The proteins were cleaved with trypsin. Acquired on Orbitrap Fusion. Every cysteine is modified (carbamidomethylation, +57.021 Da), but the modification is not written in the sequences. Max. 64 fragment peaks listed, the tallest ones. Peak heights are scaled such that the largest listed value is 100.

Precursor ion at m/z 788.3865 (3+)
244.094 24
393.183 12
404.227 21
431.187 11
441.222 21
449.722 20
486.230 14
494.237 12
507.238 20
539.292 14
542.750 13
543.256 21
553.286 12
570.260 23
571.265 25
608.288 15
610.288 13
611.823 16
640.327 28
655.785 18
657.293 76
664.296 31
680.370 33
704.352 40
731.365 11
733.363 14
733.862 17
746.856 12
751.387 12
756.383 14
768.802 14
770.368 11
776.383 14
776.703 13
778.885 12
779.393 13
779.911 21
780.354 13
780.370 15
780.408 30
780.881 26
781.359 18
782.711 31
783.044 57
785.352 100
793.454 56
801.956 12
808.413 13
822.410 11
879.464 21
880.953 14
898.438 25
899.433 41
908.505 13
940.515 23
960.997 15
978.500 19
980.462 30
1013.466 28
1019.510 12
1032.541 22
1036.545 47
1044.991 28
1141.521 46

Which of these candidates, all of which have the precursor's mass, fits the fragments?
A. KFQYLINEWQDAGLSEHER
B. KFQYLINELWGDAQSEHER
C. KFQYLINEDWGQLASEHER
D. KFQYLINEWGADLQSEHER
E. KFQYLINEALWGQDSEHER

D, sequence KFQYLINEWGADLQSEHER.

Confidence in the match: almost certain
Fragment annotation:
y6 785.352
y5 657.293
prec-NH3+++ M+1 783.044
b6 793.454
b8 1036.545
y10 1141.521
b5 680.370
prec-NH3+++ 782.711
y11++ 664.296
y16++ 980.462
b10++ 640.327
y8 1013.466
b13-H2O++ 780.881
y7 898.438
y10++ 571.265
internal NE 244.094
y4 570.260
b3 404.227
y3 441.222
internal INEW 543.256
y8++ 507.238
y7++ 449.722
y11-NH3++ 655.785
b12++ M+1 733.862
b9++ 611.823
b12++ 733.363
y9++ 542.750
b8-NH3 1019.510
y6++ 393.183